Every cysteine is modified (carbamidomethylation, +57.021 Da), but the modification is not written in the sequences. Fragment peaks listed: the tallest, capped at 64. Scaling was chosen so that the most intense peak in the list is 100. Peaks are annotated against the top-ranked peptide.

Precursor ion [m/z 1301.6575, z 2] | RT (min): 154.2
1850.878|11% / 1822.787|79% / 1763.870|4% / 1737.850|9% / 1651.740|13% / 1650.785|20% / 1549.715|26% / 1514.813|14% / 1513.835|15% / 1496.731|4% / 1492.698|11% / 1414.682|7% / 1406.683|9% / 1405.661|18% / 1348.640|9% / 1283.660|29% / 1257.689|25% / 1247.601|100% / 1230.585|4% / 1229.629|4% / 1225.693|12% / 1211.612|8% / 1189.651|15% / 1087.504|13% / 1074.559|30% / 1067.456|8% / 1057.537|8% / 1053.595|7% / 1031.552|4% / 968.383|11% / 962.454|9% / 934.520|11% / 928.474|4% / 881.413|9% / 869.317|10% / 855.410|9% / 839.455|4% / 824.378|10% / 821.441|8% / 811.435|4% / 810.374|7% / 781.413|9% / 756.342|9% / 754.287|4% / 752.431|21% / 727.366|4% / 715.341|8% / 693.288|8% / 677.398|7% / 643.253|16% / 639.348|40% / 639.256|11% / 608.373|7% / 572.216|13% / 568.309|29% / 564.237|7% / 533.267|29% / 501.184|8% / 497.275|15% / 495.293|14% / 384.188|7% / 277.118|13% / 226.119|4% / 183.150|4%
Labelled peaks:
y12	1247.60
b7	639.35
y5	533.27
b6	568.31
y16	1549.72
b8	752.43
y17	1650.79
y14	1405.66
b5	497.28
int(PAALAA)	495.29
y15	1492.70
b10-H2O	934.52
y19	1850.88
y8	881.41
y13	1348.64
b9-H2O	821.44
y7	810.37
b11	1053.60
b4	384.19
y12-NH3	1230.59
b9	839.46
y26 2+	1229.63
y18	1763.87
Interpretation: (+43.01)-TPAALAALSLTGSGTPPTAANYPSSSR (99%)
Mass error: -1.2 ppm | Explained intensity: 46% | Cleavages seen: 16 of 26 | Protein match: Serine/arginine repetitive matrix protein 2 (SRRM2, Q9UQ35) | Location: 2302-2328 | Protein's organism: Homo sapiens | Precursor neutral mass: 2601.300 Da | Order taken from the database: P2-A4, P16-A19, N21-Y22, P23-R27

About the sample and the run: Taxon: Homo sapiens. Conditions of this sample: run type: fraction series; material: cell lysate tryptic digest; method: 2D SCX-RP UHPLC-MS/MS, long gradients; fraction: SCX flow-through. Proteolysis was carried out with trypsin. Ion dissociation was performed by HCD.